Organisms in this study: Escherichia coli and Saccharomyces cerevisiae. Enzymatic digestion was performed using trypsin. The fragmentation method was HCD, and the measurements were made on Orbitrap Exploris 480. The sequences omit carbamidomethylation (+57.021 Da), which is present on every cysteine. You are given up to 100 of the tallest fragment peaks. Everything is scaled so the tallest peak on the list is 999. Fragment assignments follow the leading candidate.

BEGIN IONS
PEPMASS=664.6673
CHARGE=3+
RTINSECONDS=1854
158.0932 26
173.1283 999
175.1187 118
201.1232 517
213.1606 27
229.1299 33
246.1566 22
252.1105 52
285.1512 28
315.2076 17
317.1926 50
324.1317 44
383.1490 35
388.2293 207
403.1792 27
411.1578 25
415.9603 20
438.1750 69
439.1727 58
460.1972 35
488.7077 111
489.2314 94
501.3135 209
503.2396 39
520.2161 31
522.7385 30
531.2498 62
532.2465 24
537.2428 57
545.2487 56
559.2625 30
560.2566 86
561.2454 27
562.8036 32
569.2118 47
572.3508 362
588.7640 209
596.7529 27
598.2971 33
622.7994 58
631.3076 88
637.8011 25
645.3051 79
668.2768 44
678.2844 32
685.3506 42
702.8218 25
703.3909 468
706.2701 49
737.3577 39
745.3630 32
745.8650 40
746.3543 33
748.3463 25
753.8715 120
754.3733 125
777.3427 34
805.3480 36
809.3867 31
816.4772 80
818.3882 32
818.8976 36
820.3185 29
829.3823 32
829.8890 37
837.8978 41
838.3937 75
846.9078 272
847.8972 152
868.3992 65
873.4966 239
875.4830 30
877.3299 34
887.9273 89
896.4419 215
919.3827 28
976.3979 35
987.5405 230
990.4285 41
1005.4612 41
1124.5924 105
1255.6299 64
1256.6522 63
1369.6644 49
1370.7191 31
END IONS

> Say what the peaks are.
158.0932 → y1-NH3+
173.1283 → a2+
175.1187 → y1+
201.1232 → b2+
213.1606 → internal-LV
229.1299 → y2-NH3+
246.1566 → y2+
252.1105 → internal-HN
317.1926 → y3+
324.1317 → internal-GEH
383.1490 → internal-HNM
388.2293 → y4+
438.1750 → internal-GEHN
501.3135 → y5+
560.2566 → b10++
562.8036 → y11++
572.3508 → y6+
588.7640 → b11++
645.3051 → b12++
685.3506 → y13++
703.3909 → y7+
737.3577 → b7+
745.3630 → y14-NH3++
745.8650 → y14-NH3++ 13C
746.3543 → b14++
753.8715 → y14++
754.3733 → y14++ 13C
809.3867 → y15-H2O++
816.4772 → y8+
818.3882 → y15++
829.8890 → b16-NH3++
837.8978 → y16-H2O++
838.3937 → b16++
846.9078 → y16++
868.3992 → b8+
873.4966 → y9+
887.9273 → y17-NH3++
896.4419 → y17++
987.5405 → y10+
1005.4612 → b9+
1124.5924 → y11+
1255.6299 → y12+
1369.6644 → y13+

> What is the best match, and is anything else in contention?
SLVGEHNMHNGLMAIAAAR
How sure: 99%

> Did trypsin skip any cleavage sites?
No, none.